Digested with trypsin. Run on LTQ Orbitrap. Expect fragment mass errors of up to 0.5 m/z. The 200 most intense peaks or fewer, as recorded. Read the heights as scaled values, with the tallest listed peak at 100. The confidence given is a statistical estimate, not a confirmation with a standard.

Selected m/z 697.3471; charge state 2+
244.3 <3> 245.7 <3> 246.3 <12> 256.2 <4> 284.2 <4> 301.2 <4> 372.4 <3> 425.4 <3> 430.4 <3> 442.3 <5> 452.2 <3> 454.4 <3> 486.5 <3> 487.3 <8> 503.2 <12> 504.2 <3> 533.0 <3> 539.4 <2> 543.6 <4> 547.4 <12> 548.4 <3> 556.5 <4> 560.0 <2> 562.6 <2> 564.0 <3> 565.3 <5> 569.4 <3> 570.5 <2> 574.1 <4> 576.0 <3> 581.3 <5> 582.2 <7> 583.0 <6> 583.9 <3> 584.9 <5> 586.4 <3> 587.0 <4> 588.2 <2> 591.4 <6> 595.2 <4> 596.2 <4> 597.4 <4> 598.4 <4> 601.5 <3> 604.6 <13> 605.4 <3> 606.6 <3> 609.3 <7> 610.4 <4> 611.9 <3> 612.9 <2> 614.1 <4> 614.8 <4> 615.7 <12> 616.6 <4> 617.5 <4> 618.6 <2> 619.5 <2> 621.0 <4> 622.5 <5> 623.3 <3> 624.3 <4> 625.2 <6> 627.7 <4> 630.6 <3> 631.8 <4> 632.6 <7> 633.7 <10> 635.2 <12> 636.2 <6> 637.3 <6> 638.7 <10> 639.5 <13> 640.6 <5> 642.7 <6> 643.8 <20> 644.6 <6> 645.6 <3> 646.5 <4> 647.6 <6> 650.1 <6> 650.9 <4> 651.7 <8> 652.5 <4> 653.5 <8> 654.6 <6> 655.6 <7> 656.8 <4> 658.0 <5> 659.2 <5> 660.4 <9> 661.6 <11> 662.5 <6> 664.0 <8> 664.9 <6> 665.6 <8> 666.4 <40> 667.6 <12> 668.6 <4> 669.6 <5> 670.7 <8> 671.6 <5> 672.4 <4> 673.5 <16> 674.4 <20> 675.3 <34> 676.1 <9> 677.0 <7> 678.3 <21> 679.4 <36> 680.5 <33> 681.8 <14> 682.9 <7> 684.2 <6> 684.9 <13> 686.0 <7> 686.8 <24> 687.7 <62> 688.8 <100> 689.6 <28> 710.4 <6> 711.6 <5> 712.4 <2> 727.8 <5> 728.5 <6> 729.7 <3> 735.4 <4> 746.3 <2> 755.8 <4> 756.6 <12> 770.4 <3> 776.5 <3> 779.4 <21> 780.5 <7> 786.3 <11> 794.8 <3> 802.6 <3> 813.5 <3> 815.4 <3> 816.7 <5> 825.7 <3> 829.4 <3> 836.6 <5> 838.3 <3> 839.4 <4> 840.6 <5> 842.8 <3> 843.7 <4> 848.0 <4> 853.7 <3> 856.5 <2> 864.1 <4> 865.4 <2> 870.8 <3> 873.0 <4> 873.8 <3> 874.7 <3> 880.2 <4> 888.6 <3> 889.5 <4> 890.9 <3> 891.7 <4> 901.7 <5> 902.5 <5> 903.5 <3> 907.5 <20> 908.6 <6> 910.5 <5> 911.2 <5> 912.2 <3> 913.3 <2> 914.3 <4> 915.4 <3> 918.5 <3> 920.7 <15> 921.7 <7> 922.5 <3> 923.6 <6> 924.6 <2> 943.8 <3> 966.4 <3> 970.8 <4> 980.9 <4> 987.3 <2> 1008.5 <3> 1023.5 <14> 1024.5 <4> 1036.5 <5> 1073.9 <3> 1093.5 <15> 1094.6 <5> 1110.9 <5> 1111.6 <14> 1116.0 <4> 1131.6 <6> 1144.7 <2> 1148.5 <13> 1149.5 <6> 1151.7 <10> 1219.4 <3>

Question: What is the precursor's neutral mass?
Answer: Applying (m/z − 1.00728) × 2 yields 1392.680 Da.

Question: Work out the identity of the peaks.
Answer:
m/z 246.3: y2 +AR
m/z 503.2: y4 +QE
m/z 666.4: y5 +Y
m/z 779.4: y6 +L
m/z 907.5: y7 +K
m/z 1093.5: y9 +GE
m/z 547.4: y9++
m/z 604.6: y10++ +N
m/z 301.2: b2 +WN
m/z 1148.5: b9
m/z 284.2: b2-NH3
m/z 504.2: y4 iso1
m/z 667.6: y5 iso1
m/z 780.5: y6 iso1
m/z 908.6: y7 iso1
m/z 1094.6: y9 iso1
m/z 1149.5: b9 iso1

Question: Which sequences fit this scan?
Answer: {"WNGEKLYQEAR": "secure, 99%"}

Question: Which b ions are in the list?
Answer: b2 and b9.

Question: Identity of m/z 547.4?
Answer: The ion y9++ gives the peak at m/z 547.4; it corresponds to the last 9 residues (GEKLYQEAR), charge 2+.

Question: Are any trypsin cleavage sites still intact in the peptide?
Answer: Cleavage did not occur after K5; the total is 1.